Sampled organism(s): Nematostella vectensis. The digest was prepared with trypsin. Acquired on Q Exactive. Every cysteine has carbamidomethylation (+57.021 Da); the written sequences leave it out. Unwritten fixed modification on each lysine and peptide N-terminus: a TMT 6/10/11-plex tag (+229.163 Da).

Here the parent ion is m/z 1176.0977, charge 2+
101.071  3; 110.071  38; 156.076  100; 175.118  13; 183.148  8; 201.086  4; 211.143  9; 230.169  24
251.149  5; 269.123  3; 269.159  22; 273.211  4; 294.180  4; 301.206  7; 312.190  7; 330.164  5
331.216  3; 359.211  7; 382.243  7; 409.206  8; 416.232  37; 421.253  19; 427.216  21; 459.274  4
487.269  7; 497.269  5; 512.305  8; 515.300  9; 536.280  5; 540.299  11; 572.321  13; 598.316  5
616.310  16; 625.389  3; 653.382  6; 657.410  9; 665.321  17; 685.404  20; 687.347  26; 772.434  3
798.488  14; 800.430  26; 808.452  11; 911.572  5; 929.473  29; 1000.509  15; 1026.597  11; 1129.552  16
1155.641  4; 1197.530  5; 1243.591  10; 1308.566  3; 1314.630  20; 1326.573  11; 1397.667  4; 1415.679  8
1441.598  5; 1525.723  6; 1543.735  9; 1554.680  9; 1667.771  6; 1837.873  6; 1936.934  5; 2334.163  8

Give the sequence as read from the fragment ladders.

Charge 2+ and m/z 1176.0977 put the neutral mass of the precursor at 2350.181 Da.

y series, reading in from the C-terminus, initial value water plus a proton (19.018):
y1 156.076: +137.058 = H
y2 269.159: +113.083 = L/I
y3 382.243: +113.084 = L/I
y4 497.269: +115.026 = D
y5 598.316: +101.047 = T
y7 808.452: +210.136 = possibly L/I + P
MH+ exceeds the last y ion by 1542.74, corresponding to a stretch that the mass alone does not identify

b series, read from the N-terminus, starting from a proton (1.007):
b1 359.211: +358.204 = E with the terminal +229.16
b2 416.232: +57.021 = G
b3 487.269: +71.037 = A
b4 616.310: +129.041 = E
b5 687.347: +71.037 = A
b6 800.430: +113.083 = L/I
b7 929.473: +129.043 = E
b8 1000.509: +71.036 = A
b9 1129.552: +129.043 = E
b10 1243.591: +114.039 = N
b11 1314.630: +71.039 = A
b12 1415.679: +101.049 = T
b13 1543.735: +128.056 = Q

So far the sequence reads EGAEALEAENATQ[gap 210.136]TDLLH, with masses in place of the unread parts. L stands for leucine or isoleucine, which have the same mass.

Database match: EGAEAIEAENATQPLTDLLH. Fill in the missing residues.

PL accounts for the 210.136 gap (calc. 210.137).
The peptide's calculated mass is 2350.186 Da.

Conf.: secure
Matched peaks: Q immonium (101.071), H immonium (110.071), y1 (156.076), internal-PL-CO (183.148), internal-AE (201.086), internal-PL (211.143), cleaved tag (230.169), y2-H2O (251.149), y2 (269.159), internal-PLT-H2O (294.180), internal-PLT (312.190), internal-LTD (330.164), a1 (331.216), b1 (359.211), y3 (382.243), b2 (416.232), internal-PLTD (427.216), a3 (459.274), b3 (487.269), y4 (497.269), internal-PLTDL (540.299), y5 (598.316), b4 (616.310), internal-PLTDLL (653.382), b5 (687.347), a6 (772.434), b6 (800.430), y7 (808.452), b7 (929.473), b8 (1000.509), b9 (1129.552), b10 (1243.591), b11 (1314.630), b12-H2O (1397.667), b12 (1415.679), b13-H2O (1525.723), b13 (1543.735)